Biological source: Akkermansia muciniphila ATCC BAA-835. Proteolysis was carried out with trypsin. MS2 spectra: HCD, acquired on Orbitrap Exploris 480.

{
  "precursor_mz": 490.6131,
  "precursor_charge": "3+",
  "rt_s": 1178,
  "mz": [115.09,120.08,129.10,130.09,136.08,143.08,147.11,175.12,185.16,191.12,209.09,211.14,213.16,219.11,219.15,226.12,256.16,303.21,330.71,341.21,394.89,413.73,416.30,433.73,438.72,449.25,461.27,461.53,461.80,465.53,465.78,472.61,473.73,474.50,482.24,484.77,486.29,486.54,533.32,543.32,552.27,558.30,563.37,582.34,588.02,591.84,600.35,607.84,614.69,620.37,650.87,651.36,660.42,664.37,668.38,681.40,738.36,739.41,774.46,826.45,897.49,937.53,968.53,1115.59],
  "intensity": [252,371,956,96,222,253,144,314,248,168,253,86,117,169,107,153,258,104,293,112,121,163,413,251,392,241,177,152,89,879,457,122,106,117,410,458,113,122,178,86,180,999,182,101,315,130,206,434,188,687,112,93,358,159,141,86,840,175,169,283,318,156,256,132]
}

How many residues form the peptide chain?
14 residues in total.

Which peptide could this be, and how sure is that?
1. AALVFAASADKHIR: 0.99

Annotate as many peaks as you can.
115.09 a_2, 120.08 imm(F), 143.08 b_2, 175.12 y_1, 256.16 b_3, 413.73 y_7 2+, 449.25 y_8 2+, 484.77 y_9 2+, 558.30 y_10 2+, 607.84 y_11 2+, 651.36 y_5-NH3, 664.37 y_12 2+, 668.38 y_5, 739.41 y_6, 826.45 y_7, 897.49 y_8, 968.53 y_9, 1115.59 y_10